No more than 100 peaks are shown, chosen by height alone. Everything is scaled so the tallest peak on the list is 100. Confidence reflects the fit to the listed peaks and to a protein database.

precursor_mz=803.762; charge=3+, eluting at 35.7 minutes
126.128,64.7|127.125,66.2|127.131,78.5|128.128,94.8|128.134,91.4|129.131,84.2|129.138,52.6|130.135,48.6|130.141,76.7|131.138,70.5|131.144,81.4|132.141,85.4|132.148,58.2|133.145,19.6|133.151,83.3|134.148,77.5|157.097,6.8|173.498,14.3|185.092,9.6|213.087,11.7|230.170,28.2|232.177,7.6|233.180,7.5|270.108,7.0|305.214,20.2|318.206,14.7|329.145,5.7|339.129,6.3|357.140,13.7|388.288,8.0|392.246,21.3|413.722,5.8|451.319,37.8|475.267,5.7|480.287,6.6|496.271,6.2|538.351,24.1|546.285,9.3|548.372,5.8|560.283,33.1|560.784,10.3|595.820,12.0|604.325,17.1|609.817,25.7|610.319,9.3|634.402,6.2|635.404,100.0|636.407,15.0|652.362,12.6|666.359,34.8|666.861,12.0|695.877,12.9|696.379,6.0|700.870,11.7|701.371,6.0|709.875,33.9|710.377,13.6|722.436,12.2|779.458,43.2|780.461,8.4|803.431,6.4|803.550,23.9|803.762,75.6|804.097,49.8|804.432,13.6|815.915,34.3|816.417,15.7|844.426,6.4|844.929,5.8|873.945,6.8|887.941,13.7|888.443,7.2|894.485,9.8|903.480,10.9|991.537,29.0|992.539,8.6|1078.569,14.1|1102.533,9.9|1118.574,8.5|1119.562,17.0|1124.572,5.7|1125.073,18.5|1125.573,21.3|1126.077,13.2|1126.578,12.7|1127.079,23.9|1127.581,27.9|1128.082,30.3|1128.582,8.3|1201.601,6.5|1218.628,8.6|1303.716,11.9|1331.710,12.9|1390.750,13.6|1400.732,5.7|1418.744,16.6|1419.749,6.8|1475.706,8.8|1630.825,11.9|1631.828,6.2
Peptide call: [+304.2071]-SPDRTEEVLSPDGSPSK[+304.2071]
Assignment confidence: near certain
Other contenders: none
Modified residues: a TMTpro tag on the N-terminus and a TMTpro tag on K17 | Bond coverage: 12 of 16 | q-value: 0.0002 | Protein: Gamma-adducin (Add3, Q62847) | Protein positions: 663-679 | Taxon: Rattus norvegicus
Peak assignments: 635.40 = y(3)+, 128.13 = reporter ion, 128.13 = reporter ion, 132.14 = reporter ion, 129.13 = reporter ion, 133.15 = reporter ion, 131.14 = reporter ion, 127.13 = reporter ion, 134.15 = reporter ion, 130.14 = reporter ion, 803.76 = parent+++, 131.14 = reporter ion, 127.13 = reporter ion, 126.13 = reporter ion, 132.15 = reporter ion, 129.14 = reporter ion, 804.10 = parent+++ isotope, 130.14 = reporter ion, 779.46 = y(5)+, 451.32 = y(1)+, 666.36 = b(9)++, 815.92 = b(12)++, 709.88 = b(10)++, 560.28 = b(7)++, 991.54 = y(7)+, 609.82 = b(8)++, 538.35 = y(2)+, 392.25 = b(1)+, 305.21 = cleaved tag, 133.15 = reporter ion, 604.33 = b(3)+, 1119.56 = b(7)+, 1418.74 = b(10)+, 816.42 = b(12)++ isotope, 636.41 = y(3)+ isotope, 318.21 = y(3)++, 1078.57 = y(8)+, 357.14 = int(SPDG), 887.94 = b(14)++, 710.38 = b(10)++ isotope, 804.43 = parent+++ 2nd isotope, 1390.75 = a(10)+, 1331.71 = b(9)+, 722.44 = y(4)+, 666.86 = b(9)++ isotope, 1630.83 = b(12)+, 1303.72 = a(9)+, 700.87 = b(10)-H2O++, 213.09 = int(PD), 903.48 = y(14)++, 560.78 = b(7)++ isotope, 1102.53 = b(7)-NH3+, 894.49 = y(6)+, 185.09 = int(SP), 610.32 = b(8)++ isotope, 1218.63 = b(8)+, 992.54 = y(7)+ isotope, 780.46 = y(5)+ isotope, 888.44 = b(14)++ isotope, 270.11 = int(PDG), 1419.75 = b(10)+ isotope, 157.10 = int(SP-CO), 1201.60 = b(8)-NH3+, 844.43 = b(13)++, 1631.83 = b(12)+ isotope, 496.27 = y(7)++, 701.37 = b(10)-H2O++ isotope, 844.93 = b(13)++ isotope, 329.15 = int(GSPS), 1400.73 = b(10)-H2O+

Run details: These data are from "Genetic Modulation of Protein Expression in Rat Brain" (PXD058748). Taxonomy: Rattus norvegicus. Proteins were cut into peptides with trypsin. Setup: Orbitrap Fusion, HCD.